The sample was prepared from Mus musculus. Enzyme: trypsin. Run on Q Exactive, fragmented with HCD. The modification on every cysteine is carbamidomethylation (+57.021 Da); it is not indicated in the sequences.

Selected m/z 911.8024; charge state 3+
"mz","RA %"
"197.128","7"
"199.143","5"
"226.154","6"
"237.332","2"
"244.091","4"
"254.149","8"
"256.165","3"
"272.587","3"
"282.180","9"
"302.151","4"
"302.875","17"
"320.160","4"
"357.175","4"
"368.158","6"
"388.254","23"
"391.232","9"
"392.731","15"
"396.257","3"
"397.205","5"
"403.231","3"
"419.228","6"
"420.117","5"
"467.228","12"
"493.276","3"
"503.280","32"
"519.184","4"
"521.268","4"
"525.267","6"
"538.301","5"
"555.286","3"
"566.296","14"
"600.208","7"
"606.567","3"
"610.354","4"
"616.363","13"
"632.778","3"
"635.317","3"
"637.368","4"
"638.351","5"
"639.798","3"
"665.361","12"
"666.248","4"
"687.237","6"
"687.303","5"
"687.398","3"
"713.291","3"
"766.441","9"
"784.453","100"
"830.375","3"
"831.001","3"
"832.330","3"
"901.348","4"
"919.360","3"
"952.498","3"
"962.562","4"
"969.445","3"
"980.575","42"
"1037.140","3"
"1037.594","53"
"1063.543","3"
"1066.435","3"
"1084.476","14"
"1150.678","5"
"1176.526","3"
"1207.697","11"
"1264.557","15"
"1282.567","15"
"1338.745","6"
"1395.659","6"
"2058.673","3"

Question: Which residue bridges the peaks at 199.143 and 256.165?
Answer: Between the peaks lies a gap of 57.022, matching glycine (G), for which the residue mass is 57.021.

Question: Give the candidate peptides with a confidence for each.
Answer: VVGYFVSGCDPTIMGIGPVPAIN[+0.9840]GALK [almost certain]

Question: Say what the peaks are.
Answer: 784.45 (y8) | 1037.59 (y11) | 980.58 (y10) | 503.28 (y5) | 388.25 (y4) | 1264.56 (b12-18) | 392.73 (y8^2) | 1282.57 (b12) | 1084.48 (b10) | 566.30 (b5) | 616.36 (y6) | 665.36 (b6) | 467.23 (internal-VGYF) | 1207.70 (y13) | 391.23 (a4) | 282.18 (internal-PAI) | 254.15 (internal-GPV) | 197.13 (internal-PV) | 525.27 (internal-PAIN[+0.9840]GA) | 419.23 (b4) | 368.16 (internal-GYF) | 1395.66 (b13) | 1338.75 (y14) | 420.12 (internal-SGCD) | 199.14 (b2) | 397.21 (internal-PAIN[+0.9840]) | 1150.68 (y12) | 538.30 (a5) | 637.37 (a6) | 357.18 (internal-AIN[+0.9840]G) | 302.15 (internal-IMG) | 320.16 (internal-VGY) | 244.09 (internal-N[+0.9840]GA) | 256.17 (b3) | 687.40 (y7) | 969.45 (b9)